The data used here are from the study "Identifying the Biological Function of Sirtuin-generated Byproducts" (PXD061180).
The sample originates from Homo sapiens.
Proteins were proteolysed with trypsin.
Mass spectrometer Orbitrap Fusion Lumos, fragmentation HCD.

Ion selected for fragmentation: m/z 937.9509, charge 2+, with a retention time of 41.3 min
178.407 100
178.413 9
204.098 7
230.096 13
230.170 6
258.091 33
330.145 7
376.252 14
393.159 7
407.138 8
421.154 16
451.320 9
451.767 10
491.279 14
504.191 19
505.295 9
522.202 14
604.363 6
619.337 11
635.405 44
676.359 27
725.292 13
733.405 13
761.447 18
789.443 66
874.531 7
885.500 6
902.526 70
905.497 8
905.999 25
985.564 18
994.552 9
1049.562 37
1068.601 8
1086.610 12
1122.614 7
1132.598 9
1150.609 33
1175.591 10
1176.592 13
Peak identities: 204.098 -> y2+ +AN, 725.292 -> y6+, 376.252 -> b1+ +[TMTpro]-A, 505.295 -> b2+ +E, 619.337 -> b3+ +N, 676.359 -> b4+ +G, 789.443 -> b5+ +L, 902.526 -> b6+ +L, 1049.562 -> b7+ +M[Oxidation], 1150.609 -> b8+ +T, 885.500 -> b6-NH3+, 985.564 -> b7-CH4SO+, 1086.610 -> b8-CH4SO+, 1132.598 -> b8-H2O+, 761.447 -> a5+, 874.531 -> a6+, 1122.614 -> a8+, 421.154 -> internal PC[Carbamidomethyl]Y, 522.202 -> internal TPC[Carbamidomethyl]Y
Suggested sequence: [TMTpro]-AENGLLM[Oxidation]TPC[Carbamidomethyl]YTAN [very strong]
Modified residues: a TMTpro tag on the N-terminus, oxidation on M7 and carbamidomethylation on C10
Molecular formula: C73[13C]7H128N18[15N]2O27S2
Calculated mass: 1873.8875 Da
Mass error: -0.1 ppm
Matched intensity: 51%
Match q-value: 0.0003
Precursor neutral mass: 1873.887 Da
Specificity: one end was not made by the enzyme